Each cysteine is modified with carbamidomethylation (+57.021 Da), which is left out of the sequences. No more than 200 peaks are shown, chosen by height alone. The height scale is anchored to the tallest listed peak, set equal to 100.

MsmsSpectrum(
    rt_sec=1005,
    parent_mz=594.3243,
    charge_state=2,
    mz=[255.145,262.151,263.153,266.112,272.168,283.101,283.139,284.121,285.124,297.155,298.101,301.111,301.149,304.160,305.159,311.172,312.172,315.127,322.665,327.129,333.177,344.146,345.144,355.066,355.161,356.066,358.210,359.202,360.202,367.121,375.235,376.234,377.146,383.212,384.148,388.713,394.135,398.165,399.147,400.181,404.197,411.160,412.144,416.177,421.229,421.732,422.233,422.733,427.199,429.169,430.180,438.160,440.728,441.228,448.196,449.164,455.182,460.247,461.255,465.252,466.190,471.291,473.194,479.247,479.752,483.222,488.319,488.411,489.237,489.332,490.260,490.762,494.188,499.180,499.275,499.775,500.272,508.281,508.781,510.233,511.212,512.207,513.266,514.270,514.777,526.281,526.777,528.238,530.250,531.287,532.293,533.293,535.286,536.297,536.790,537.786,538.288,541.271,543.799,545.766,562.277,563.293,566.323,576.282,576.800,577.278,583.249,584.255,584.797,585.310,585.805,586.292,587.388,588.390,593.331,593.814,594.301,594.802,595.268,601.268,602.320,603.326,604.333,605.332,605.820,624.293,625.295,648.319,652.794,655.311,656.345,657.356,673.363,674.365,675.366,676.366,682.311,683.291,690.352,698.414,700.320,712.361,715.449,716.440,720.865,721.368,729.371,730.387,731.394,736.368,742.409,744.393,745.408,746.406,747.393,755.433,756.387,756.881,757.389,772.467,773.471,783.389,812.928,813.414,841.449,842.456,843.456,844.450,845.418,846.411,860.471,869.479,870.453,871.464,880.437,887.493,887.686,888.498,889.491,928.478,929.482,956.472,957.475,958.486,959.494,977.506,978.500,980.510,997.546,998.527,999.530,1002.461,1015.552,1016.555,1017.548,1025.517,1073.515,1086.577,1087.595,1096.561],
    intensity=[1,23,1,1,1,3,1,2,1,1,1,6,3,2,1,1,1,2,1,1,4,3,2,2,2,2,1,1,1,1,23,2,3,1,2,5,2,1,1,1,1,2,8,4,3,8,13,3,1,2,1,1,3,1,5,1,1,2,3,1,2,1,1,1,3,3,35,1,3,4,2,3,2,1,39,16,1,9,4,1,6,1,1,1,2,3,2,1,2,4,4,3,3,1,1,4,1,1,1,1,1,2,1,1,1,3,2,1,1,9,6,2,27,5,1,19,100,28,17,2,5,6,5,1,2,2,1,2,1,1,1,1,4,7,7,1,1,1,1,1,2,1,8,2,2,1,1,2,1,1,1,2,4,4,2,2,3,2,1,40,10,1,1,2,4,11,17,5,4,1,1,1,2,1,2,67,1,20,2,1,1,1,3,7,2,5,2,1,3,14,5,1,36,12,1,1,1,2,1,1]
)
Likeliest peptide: TAQDGQVLLSR - high, 99%
Mods: none
Elemental formula: C49H86N16O18
Mass error: +2.9 ppm
Intensity explained: 45%
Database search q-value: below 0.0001
Taxon: Myxococcus xanthus
Measured neutral mass: 1186.634 Da
Residues whose order the peaks leave open: S10-R11
Annotation: y2 262.151, y3 375.235, y4 488.319, y5 587.388, y6 715.449, y7 772.467, y8 887.493, y9 1015.552, y9 2+ 508.281, y10 2+ 543.799, b3 301.149, b4 416.177, b5 473.194, b7 700.320, b8 813.414, y3-NH3 358.210, y4-NH3 471.291, y6-NH3 698.414, y8-H2O 869.479, y9-H2O 997.546, y9-NH3 998.527, y9-H2O 2+ 499.275, y10-NH3 2+ 535.286, b3-H2O 283.139, b3-NH3 284.121, b4-H2O 398.165, b4-NH3 399.147, b6-H2O 583.249, b7-H2O 682.311, int. AQD 315.127, int. DGQV 400.181, int. QDGQ 429.169, y2 M+1 263.153, y9-H2O 2+ M+1 499.775, y9-H2O 2+ M+2 500.272, y9 2+ M+1 508.781, b6-H2O M+1 584.255, y5 M+1 588.390, y7 M+1 773.471, y8 M+1 888.498, y9-NH3 M+1 999.530, y9 M+1 1016.555
Further peaks fit a co-eluting peptide: DLDPAAAATSPR [z=2] - b3 344.146, y3 359.202, y5 531.287, y7 673.363, y9 841.449

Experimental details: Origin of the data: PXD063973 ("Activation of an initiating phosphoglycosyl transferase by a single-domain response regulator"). Derived from Myxococcus xanthus DK 1622. The sample: strain: DK1622 background; material: cells. The protein sample was treated with trypsin for digestion. Measured on Orbitrap Exploris 480 (HCD).